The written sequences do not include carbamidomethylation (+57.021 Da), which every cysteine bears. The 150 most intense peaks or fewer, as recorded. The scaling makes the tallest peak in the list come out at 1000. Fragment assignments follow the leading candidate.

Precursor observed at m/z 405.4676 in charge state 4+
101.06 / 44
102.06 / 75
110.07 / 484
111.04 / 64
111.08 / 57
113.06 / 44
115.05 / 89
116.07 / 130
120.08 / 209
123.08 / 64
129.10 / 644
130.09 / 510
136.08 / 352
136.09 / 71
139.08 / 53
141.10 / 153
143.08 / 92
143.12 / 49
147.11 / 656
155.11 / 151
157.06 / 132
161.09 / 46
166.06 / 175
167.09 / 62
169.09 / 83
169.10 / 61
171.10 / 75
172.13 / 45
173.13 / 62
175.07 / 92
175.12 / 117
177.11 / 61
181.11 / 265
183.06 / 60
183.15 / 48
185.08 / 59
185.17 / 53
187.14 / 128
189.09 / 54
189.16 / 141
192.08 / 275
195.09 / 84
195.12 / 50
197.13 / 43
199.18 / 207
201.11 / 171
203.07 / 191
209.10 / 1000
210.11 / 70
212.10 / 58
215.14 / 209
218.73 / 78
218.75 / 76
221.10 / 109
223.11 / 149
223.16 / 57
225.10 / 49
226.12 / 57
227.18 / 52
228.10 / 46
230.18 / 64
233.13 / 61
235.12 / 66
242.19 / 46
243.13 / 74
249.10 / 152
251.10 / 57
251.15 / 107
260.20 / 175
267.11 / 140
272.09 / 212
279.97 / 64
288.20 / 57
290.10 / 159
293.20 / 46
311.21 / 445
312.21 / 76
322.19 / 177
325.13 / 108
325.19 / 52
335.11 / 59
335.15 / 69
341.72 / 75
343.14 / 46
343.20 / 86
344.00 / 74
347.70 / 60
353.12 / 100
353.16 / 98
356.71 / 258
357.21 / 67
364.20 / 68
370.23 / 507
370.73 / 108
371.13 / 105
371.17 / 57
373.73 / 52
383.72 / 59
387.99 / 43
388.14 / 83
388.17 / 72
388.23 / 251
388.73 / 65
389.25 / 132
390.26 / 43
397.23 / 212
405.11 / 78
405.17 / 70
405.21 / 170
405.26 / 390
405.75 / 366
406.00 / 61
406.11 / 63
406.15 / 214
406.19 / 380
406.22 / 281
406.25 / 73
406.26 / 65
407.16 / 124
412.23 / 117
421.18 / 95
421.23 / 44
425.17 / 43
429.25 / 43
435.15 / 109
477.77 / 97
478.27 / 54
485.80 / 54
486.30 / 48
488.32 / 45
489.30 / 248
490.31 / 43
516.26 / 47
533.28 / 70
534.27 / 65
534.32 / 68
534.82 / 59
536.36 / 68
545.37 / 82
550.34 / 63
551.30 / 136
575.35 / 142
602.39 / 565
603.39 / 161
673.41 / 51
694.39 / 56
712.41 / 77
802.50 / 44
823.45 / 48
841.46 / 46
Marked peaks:
| m/z | ion |
|---|---|
| 102.06 | imm. E |
| 110.07 | imm. H |
| 129.10 | y1-H2O |
| 130.09 | y1-NH3 |
| 136.08 | imm. Y |
| 147.11 | y1 |
| 175.07 | a2 |
| 203.07 | b2 |
| 272.09 | b3-H2O |
| 290.10 | b3 |
| 347.70 | y5-H2O++ |
| 356.71 | y5++ |
| 357.21 | y5++ isotope |
| 389.25 | y2 |
| 390.26 | y2 isotope |
| 412.23 | y6-H2O++ |
| 421.23 | y6++ |
| 429.25 | internal SVK[+114.0429] |
| 435.15 | b4-H2O |
| 477.77 | y7++ |
| 478.27 | y7++ isotope |
| 488.32 | y3 |
| 489.30 | internal YVLL |
| 490.31 | internal YVLL isotope |
| 534.32 | y8++ |
| 534.82 | y8++ isotope |
| 575.35 | y4 |
| 712.41 | y5 |
| 841.46 | y6 |
Leading candidate: SDSYVLLEHSVK[+114.0429]K 99%
Formula: C71H115N19O24
Share of listed intensity explained: 27%
Bonds covered: 10 of 12
Protein match: Anaphase-promoting complex subunit 5 (ANAPC5, Q9UJX4)
Residues: 355-367
Species: Homo sapiens
Measured neutral mass: 1617.841 Da
Residues whose order the peaks leave open: S1-D2, Y4-V5

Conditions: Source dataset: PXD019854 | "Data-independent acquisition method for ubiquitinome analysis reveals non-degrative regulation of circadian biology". Sampled organism(s): Homo sapiens. Conditions of this sample: strain: U2OS; material: cells; treatment: MG132 (proteasome inhibitor); dose: 10 µM; time: 4 h; medium: DMEM with 10% fetal bovine serum; extract: diGly (K-ε-GG) antibody enrichment; fraction: pool P1. enzyme=trypsin. The fragmentation method was HCD, and the measurements were made on Q Exactive.